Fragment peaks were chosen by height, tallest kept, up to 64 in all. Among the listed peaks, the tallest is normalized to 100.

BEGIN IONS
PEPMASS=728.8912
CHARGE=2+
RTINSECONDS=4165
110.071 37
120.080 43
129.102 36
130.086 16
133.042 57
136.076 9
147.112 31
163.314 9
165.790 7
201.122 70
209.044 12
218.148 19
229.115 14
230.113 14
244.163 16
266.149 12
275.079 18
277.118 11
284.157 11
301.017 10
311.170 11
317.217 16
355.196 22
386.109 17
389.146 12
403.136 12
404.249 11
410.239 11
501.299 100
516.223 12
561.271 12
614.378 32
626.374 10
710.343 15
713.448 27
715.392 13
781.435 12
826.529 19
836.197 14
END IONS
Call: DIC[Carbamidomethyl]NQLVLPSVAK [99%]
Mods: carbamidomethylation on C3
Elemental formula: C63H109N17O20S
Calculated mass: 1455.7756 Da
Matched intensity: 66%
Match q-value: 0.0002
Protein match: Radical SAM core domain-containing protein (NITMOv2_1729, A0A0K2GBA0)
Position in protein: 198-210
Protein's organism: Nitrospira moscoviensis
Observed mass: 1455.768 Da
Residues the ladder does not order: D1-I2, N4-Q5
Interpreted peaks:
| m/z | ion |
|---|---|
| 501.299 | y5 |
| 201.122 | a2 |
| 133.042 | C(cam) immonium |
| 129.102 | y1-H2O |
| 614.378 | y6 |
| 147.112 | y1 |
| 713.448 | y7 |
| 355.196 | int PSVA |
| 826.529 | y8 |
| 218.148 | y2 |
| 275.079 | int C[Carbamidomethyl]N |
| 317.217 | y3 |
| 130.086 | y1-NH3 |
| 229.115 | b2 |
| 516.223 | int IC[Carbamidomethyl]NQ |
| 389.146 | b3 |
| 266.149 | int PSV-H2O |
| 403.136 | int C[Carbamidomethyl]NQ |
| 284.157 | int PSV |
| 404.249 | y4 |

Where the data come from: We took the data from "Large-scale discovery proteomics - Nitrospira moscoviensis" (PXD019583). Sample from Nitrospira moscoviensis. Sample conditions: run type: fraction series; strain: M-1; genome: NZ_CP011801.1; material: cells; medium: NOB mineral salts medium with nitrite; setting: membrane bioreactor, steady state; extract: soluble protein fraction, high pH reversed-phase fractionated; fraction: high pH fraction 5. Digestion enzyme: trypsin. Instrument for these spectra: Q Exactive.